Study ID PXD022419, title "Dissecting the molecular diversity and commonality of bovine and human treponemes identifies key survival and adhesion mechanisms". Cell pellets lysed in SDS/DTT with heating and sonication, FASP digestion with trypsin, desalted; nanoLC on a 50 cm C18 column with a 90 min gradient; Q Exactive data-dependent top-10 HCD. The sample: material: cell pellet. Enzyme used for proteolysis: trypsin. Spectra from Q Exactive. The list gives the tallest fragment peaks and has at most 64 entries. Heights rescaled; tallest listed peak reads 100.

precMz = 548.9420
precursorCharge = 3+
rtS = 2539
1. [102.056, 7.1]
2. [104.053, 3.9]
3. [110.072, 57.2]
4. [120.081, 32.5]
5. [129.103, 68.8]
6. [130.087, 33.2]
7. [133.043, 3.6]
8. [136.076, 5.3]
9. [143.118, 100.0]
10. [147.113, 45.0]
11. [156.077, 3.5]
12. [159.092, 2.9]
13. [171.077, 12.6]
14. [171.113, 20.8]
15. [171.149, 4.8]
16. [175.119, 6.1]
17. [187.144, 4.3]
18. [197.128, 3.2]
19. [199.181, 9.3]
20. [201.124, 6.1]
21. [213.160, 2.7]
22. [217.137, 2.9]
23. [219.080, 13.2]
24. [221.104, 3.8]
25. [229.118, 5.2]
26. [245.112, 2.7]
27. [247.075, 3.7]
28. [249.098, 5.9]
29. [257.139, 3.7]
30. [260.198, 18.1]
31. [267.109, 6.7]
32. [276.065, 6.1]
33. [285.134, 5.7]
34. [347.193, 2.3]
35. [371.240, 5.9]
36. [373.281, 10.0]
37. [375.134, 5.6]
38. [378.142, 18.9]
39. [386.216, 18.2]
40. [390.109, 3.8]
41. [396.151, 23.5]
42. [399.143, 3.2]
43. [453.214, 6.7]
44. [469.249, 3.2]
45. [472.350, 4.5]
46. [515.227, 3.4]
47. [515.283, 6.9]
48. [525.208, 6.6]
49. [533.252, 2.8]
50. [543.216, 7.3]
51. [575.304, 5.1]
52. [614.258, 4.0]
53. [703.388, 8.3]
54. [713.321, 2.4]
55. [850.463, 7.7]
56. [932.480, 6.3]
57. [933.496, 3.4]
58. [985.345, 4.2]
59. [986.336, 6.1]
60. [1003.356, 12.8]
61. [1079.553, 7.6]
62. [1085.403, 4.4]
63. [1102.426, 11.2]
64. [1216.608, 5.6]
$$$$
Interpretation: AVEEHFANC[+57.0215]DVLIK - very strong, 99%
Calculated mass: 1643.7977 Da; Share of listed intensity explained: 72%; Cleavages seen: 8 of 13; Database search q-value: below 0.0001; Protein: Coenzyme A biosynthesis bifunctional protein CoaBC (coaBC, A0A0B7GVH2); Measured neutral mass: 1643.804 Da; Residues the ladder does not order: A1-V2, A7-D10
Labelled peaks: 143.118: a2 | 129.103: y1-H2O | 110.072: H immonium | 147.113: y1 | 130.087: y1-NH3 | 120.081: F immonium | 396.151: internal EEH | 171.113: b2 | 378.142: internal EEH-H2O | 260.198: y2 | 373.281: y3 | 1079.553: y9 | 543.216: internal EEHF | 102.056: E immonium | 267.109: internal EH | 932.480: y8 | 201.124: internal VE-CO | 276.065: internal C[+57.0215]D | 249.098: internal EH-H2O | 285.134: internal HF | 1216.608: y10 | 375.134: internal C[+57.0215]DV | 229.118: internal VE | 472.350: y4 | 187.144: y3(2+) | 390.109: internal NC[+57.0215]D | 257.139: internal HF-CO | 133.043: C(cam) immonium | 213.160: internal VL | 713.321: b6